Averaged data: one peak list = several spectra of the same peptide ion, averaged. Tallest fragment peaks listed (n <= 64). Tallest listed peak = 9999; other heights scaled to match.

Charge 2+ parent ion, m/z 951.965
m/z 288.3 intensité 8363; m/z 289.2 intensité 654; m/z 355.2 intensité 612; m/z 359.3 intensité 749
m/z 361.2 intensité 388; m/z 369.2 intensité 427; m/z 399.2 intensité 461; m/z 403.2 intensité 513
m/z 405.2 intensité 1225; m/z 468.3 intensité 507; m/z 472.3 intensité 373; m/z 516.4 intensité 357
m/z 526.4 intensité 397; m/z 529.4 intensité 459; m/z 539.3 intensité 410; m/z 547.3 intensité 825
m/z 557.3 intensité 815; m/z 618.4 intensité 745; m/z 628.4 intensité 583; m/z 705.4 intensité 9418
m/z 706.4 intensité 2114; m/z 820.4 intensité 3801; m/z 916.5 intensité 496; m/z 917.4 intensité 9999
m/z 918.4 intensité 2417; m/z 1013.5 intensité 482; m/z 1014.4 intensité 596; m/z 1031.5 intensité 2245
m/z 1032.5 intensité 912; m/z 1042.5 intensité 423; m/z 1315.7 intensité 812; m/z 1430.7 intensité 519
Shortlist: {"AIMASDLGLNPN[Deamidated]SAGSDIR": "98%"}
Elemental formula: C78H131N23O30S
Calculated mass: 1901.9153 Da
Organism: Escherichia coli
Residues whose order the peaks leave open: I2-L9, G15-S16, I18-R19
Assigned peaks:
917.4	y9
705.4	y7
288.3	y2
820.4	y8
918.4	y9 M+1
1031.5	y10
706.4	y7 M+1
1032.5	y10 M+1
547.3	y5
359.3	a4
618.4	y6
1014.4	y10-NH3
403.2	y3
916.5	y18++
1013.5	y10-H2O
529.4	y5-H2O
369.2	b4-H2O
472.3	y4-H2O
516.4	y10++

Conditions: The sample comes from Escherichia coli. For these spectra the fragmentation method was HCD. Fragment masses are of low resolution, good to about 0.5 m/z.